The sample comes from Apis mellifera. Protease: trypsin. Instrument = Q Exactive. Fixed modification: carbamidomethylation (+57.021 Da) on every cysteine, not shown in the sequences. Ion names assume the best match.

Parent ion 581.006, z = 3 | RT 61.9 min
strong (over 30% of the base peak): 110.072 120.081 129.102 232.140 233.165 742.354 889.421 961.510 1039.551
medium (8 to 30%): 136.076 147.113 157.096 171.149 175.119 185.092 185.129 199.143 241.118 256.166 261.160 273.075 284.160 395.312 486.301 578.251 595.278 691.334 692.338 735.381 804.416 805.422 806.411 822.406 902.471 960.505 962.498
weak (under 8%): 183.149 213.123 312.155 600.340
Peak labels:
  120.08 immonium F
  175.12 y1
  233.17 a2
  261.16 b2
  486.30 y4
  600.34 y5
  1039.55 y9
Likeliest peptide: FILSIKPENVNPTLR [high]
Modifications: none
Monoisotopic mass: 1739.9934 Da
Bonds covered: 5 of 14
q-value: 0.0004
Protein match: Indole-3-acetaldehyde oxidase (LOC724933, A0A7M7IGD2)
Species: Apis mellifera
Probably mixed in: VVGVLLGCWR, charge 2, m/z 579.83; its peaks: b2 199.14, b3 256.17, y4 578.25, y5 691.33, y6 804.42, y8 960.51